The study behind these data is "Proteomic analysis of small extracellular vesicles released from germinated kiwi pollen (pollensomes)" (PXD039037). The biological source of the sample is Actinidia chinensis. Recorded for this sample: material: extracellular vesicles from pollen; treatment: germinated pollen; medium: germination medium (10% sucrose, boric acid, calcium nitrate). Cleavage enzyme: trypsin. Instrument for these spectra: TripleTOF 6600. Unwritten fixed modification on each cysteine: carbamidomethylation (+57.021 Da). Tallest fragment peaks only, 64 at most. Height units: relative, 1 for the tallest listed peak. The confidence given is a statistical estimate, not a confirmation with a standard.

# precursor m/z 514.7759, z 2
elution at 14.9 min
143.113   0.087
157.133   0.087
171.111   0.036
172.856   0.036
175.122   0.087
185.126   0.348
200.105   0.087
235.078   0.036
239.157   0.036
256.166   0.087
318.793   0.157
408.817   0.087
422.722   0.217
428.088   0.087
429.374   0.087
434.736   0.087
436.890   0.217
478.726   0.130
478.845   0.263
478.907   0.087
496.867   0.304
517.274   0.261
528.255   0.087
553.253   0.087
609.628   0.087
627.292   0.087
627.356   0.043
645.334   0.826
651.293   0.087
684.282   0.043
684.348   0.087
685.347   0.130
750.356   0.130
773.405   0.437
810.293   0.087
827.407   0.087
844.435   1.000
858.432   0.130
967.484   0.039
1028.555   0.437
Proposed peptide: AIAQQENVR (prob. 99%)
Chemical formula: C42H73N15O15; Calculated mass: 1027.5411 Da; Precursor mass error: -3.7 ppm; Explained intensity: 58%; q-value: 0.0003; Observed mass: 1027.537 Da
Identified fragments: y1 (175.122), y4 (517.274), y5 (645.334), y6 (773.405), y7 (844.435), y7(2+) (422.722), b2 (185.126), b3 (256.166), y7-17 (827.407), a2 (157.133), precursor (1028.555), AQ internal (200.105)